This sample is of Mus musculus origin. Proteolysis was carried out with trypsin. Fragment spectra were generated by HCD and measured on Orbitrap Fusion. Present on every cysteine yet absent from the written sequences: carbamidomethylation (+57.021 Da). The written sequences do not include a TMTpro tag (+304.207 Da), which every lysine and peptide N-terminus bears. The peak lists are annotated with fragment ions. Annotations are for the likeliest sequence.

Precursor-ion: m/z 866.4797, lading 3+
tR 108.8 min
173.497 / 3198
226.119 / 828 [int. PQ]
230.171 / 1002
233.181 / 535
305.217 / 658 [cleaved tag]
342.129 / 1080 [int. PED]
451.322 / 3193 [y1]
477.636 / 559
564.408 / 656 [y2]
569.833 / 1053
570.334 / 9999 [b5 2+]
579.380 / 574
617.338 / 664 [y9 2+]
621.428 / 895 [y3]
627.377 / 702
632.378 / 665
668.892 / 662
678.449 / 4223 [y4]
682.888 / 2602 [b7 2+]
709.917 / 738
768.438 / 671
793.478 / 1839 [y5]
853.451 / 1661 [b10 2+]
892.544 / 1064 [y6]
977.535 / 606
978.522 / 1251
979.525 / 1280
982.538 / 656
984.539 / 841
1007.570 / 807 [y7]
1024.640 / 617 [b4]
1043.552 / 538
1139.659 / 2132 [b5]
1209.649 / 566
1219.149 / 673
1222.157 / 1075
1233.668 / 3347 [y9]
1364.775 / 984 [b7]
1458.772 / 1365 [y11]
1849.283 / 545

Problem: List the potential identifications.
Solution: KEASDPQPEDVDGGLK
Certainty: firm, 99%
Runners-up: none

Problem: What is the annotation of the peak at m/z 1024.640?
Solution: Ion: b4. m/z: 1024.640. Corresponds to the first 4 residues (KEAS), charge 1+.

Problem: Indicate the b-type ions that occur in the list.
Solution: b4, b5, b7 and b10.